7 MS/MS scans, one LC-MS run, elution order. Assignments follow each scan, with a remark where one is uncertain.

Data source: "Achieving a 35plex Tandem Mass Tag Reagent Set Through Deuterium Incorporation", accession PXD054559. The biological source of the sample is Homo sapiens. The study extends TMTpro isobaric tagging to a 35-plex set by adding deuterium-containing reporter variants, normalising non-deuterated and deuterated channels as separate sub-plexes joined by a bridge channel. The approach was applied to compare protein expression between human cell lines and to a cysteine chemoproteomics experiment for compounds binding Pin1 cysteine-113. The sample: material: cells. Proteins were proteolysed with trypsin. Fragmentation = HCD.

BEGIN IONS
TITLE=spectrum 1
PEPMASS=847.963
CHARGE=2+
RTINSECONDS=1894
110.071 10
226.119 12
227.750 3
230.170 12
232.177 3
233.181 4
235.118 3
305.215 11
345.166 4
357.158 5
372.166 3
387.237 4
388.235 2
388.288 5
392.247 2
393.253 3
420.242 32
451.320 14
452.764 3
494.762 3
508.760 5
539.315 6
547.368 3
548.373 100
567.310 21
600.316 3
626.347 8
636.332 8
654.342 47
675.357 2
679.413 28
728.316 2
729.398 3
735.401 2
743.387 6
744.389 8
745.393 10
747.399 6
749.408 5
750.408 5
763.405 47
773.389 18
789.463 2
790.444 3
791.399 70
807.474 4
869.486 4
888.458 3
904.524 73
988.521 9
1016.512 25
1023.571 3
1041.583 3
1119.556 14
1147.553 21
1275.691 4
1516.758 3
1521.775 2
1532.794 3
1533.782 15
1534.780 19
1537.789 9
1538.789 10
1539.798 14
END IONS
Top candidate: [+304.2071]-DFSHPQMPK[+304.2071] (near certain)
PTMs: a TMTpro tag on the N-terminus and a TMTpro tag on K9 | Monoisotopic mass: 1693.9107 Da | Share of listed intensity explained: 77% | Bonds covered: 8 of 8
Identified fragments: y2 (548.37); y5 (904.52); b4 (791.40); a4 (763.41); b3 (654.34); b1 (420.24); y3 (679.41); b6 (1016.51); b7 (1147.55); b2 (567.31); b4-H2O (773.39); a7 (1119.56); y1 (451.32); internal PQ (226.12); intact tag (305.22); imm(H) (110.07); a6 (988.52); b3-H2O (636.33); a3 (626.35); a2 (539.32); b6++ (508.76); internal PQM (357.16); y4 (807.47); y8 (1275.69); y6 (1041.58); y4-NH3 (790.44); internal FSH (372.17); internal HP (235.12); y5++ (452.76); b5 (888.46); a1 (392.25); y4-H2O (789.46)

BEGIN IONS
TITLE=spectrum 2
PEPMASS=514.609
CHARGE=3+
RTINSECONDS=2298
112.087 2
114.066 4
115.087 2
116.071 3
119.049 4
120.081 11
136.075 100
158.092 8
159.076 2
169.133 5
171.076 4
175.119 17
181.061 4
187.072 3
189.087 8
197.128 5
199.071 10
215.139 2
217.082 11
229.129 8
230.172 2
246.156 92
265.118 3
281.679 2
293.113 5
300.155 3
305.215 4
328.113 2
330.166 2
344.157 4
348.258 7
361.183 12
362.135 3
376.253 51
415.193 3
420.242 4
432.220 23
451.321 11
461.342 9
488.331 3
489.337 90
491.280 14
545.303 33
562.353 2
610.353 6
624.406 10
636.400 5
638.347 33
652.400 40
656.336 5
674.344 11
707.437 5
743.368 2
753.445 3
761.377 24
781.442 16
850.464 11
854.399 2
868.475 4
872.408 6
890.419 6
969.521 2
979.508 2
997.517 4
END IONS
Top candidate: [+304.2071]-ALYESELADAR (near certain)
PTMs: a TMTpro tag on the N-terminus | Monoisotopic mass: 1540.8058 Da | Share of listed intensity explained: 83% | Bonds covered: 10 of 10
Identified fragments: imm(Y) (136.08); y2 (246.16); b2 (489.34); b1 (376.25); b3 (652.40); y5 (545.30); y7 (761.38); y4 (432.22); y1 (175.12); b4 (781.44); y3 (361.18); b5-H2O (850.46); internal ES (217.08); y6 (674.34); a3 (624.41); internal ES-H2O (199.07); a2 (461.34); y1-NH3 (158.09); y2-NH3 (229.13); internal ES-CO (189.09); a1 (348.26); y8-H2O (872.41); y8 (890.42); internal YE (293.11); y6-H2O (656.34); b6 (997.52); b5 (868.48); intact tag (305.22); y3-NH3 (344.16); internal LAD (300.16); a4 (753.45); internal YE-CO (265.12); internal AD (187.07); y4-NH3 (415.19); b6-H2O (979.51); imm(R-NH3) (112.09); a6 (969.52); y7-H2O (743.37); internal AD-CO (159.08); internal SEL (330.17)

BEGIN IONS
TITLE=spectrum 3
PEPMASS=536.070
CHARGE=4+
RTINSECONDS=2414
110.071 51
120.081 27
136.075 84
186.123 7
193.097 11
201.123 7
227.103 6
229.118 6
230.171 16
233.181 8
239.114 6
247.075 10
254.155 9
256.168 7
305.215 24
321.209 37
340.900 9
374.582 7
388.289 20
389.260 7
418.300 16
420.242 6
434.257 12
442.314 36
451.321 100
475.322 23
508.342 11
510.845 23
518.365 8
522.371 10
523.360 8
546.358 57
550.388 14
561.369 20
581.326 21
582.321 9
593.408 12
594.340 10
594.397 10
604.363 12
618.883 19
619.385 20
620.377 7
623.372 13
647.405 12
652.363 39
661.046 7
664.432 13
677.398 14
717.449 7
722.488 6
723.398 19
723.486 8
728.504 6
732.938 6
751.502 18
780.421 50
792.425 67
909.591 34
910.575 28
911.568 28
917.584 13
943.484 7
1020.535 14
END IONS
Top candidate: [+304.2071]-LGAMDIDTHK[+304.2071]K[+304.2071] (near certain)
PTMs: a TMTpro tag on the N-terminus, a TMTpro tag on K10 and a TMTpro tag on K11 | Monoisotopic mass: 2140.2496 Da | Share of listed intensity explained: 42% | Bonds covered: 10 of 10
Identified fragments: y1 (451.32); b5 (792.43); b3 (546.36); imm(H) (110.07); y2++ (442.31); intact tag (305.22); b2 (475.32); y3++ (510.85); y5++ isotope (619.39); y4++ (561.37); y5++ (618.88); b1 (418.30); b7 (1020.54); b4 (677.40); y3+++ (340.90); a3 (518.37); y4+++ (374.58); y7++ (732.94)

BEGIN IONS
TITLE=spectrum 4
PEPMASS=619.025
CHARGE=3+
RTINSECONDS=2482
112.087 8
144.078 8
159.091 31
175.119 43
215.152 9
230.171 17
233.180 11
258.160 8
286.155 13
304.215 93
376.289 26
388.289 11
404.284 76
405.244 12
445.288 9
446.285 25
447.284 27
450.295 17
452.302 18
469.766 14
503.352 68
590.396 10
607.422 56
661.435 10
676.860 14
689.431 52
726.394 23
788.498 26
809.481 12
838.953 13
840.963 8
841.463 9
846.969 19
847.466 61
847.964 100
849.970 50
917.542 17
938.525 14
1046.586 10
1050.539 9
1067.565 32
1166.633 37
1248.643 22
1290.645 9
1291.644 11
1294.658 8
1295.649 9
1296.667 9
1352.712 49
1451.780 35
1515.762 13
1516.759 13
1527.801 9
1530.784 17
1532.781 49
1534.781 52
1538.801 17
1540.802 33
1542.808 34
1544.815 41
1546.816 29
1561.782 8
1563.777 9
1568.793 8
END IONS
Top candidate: [+304.2071]-VVWVEESDK[+304.2071]R (near certain)
PTMs: a TMTpro tag on the N-terminus and a TMTpro tag on K9 | Monoisotopic mass: 1854.0496 Da | Share of listed intensity explained: 51% | Bonds covered: 8 of 9
Identified fragments: y2++ (304.22); b1 (404.28); b2 (503.35); y2 (607.42); b3 (689.43); y8 (1352.71); y1 (175.12); y7 (1166.63); y9 (1451.78); y6 (1067.57); imm(W) (159.09); a1 (376.29); b4 (788.50); y9++ (726.39); b8 (1248.64); b5 (917.54); y5++ (469.77); y8++ (676.86); y5 (938.53); internal VW (286.16); y4++ (405.24); y4 (809.48); y2-NH3 (590.40); a3 (661.44); b6 (1046.59); y6-NH3 (1050.54); imm(R-NH3) (112.09); internal VW-CO (258.16)

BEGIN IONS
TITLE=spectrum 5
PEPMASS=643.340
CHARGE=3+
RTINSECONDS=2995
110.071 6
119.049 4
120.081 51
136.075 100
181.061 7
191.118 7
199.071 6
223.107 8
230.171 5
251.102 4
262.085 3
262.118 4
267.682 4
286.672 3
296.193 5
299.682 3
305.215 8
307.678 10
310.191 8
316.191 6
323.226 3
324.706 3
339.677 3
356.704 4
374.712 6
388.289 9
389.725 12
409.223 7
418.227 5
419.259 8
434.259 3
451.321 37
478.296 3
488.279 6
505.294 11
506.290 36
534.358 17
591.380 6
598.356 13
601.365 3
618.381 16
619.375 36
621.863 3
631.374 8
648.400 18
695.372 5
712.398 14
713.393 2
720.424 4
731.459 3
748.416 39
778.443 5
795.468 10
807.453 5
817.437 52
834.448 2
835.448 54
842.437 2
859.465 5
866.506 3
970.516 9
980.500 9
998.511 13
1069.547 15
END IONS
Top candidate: [+304.2071]-NSLESYAFNM[+15.9949]K[+304.2071] (near certain)
PTMs: a TMTpro tag on the N-terminus, oxidation on M10 and a TMTpro tag on K11 | Monoisotopic mass: 1927.0006 Da | Share of listed intensity explained: 79% | Bonds covered: 10 of 10
Identified fragments: imm(Y) (136.08); b5 (835.45); b5-H2O (817.44); imm(F) (120.08); b4 (748.42); y1 (451.32); b3 (619.38); b2 (506.29); y3-CH4SO (648.40); y2-CH4SO (534.36); b7 (1069.55); y3 (712.40); b6 (998.51); y2 (598.36); y4-CH4SO (795.47); b6-H2O (980.50); a6 (970.52); intact tag (305.22); internal SY-CO (223.11); b1 (419.26); a3 (591.38); b2-H2O (488.28); a5 (807.45); y3-NH3 (695.37); y4 (859.47); y2-CH4SO++ (267.68); internal FN (262.12); internal SY (251.10); y3++ (356.70); a4 (720.42); y5-CH4SO (866.51); b3-H2O (601.37); a2 (478.30); y2++ (299.68); internal NM[+15.9949] (262.09); y3-CH4SO++ (324.71); y4-NH3 (842.44)

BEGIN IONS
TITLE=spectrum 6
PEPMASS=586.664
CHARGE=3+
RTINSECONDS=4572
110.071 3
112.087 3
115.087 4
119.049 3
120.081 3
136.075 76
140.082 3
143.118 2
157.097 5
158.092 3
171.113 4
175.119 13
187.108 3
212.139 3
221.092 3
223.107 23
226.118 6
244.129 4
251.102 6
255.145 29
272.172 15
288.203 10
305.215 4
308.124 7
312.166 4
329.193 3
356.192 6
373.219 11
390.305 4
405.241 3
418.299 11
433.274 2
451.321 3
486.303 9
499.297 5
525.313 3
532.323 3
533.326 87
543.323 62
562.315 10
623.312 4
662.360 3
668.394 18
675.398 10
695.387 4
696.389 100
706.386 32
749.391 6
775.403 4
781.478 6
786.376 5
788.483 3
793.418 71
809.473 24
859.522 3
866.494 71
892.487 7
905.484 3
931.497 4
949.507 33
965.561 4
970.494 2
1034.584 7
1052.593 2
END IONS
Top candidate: [+304.2071]-LDYLGVSYGLTPR (near certain)
PTMs: a TMTpro tag on the N-terminus | Monoisotopic mass: 1756.9684 Da | Share of listed intensity explained: 88% | Bonds covered: 12 of 12
Identified fragments: b3 (696.39); b2 (533.33); imm(Y) (136.08); b5 (866.49); y7 (793.42); y5 (543.32); y9 (949.51); y6 (706.39); y2-NH3 (255.15); b4 (809.47); internal SY-CO (223.11); a3 (668.39); y2 (272.17); y1 (175.12); b1 (418.30); y3 (373.22); y4 (486.30); internal SYG (308.12); y8 (892.49); b7-H2O (1034.58); internal GVS-H2O (226.12); internal SY (251.10); a4 (781.48); y3-NH3 (356.19); internal GV (157.10); internal GVS (244.13); intact tag (305.22); internal LG (171.11); y7-H2O (775.40); a1 (390.31); y9-H2O (931.50); b6 (965.56); y1-NH3 (158.09); internal VS (187.11); imm(R-NH3) (112.09); y5-H2O (525.31); internal YG (221.09); internal LG-CO (143.12); b7 (1052.59)

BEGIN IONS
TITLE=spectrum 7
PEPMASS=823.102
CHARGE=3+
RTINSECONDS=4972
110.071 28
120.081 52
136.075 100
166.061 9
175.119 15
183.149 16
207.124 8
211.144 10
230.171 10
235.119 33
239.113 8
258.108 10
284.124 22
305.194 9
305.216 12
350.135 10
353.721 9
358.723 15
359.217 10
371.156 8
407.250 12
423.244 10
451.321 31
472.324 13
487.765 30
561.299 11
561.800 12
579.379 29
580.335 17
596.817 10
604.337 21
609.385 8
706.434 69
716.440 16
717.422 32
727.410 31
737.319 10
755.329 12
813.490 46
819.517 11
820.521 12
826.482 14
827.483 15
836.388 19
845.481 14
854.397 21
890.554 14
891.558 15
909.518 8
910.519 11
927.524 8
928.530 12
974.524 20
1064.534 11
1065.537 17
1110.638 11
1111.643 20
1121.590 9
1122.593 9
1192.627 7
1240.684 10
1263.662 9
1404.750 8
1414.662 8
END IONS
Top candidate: [+304.2071]-GNQLQEFAAMLM[+15.9949]PHQK[+304.2071] (toss-up); alternatively [+304.2071]-GNQLQEFAAM[+15.9949]LMPHQK[+304.2071] (toss-up)
The site of the modification is ambiguous.
Identified fragments (first sequence): imm(F) (120.08); y4 (813.49); b4 (717.42); y1 (451.32); y2 (579.38); imm(H) (110.07); b3 (604.34); b6 (974.52); y3 (716.44); y3++ (358.72); b5 (845.48); y4++ (407.25); intact tag (305.22); b7 isotope (1122.59); b7 (1121.59); b9 (1263.66); b8 (1192.63)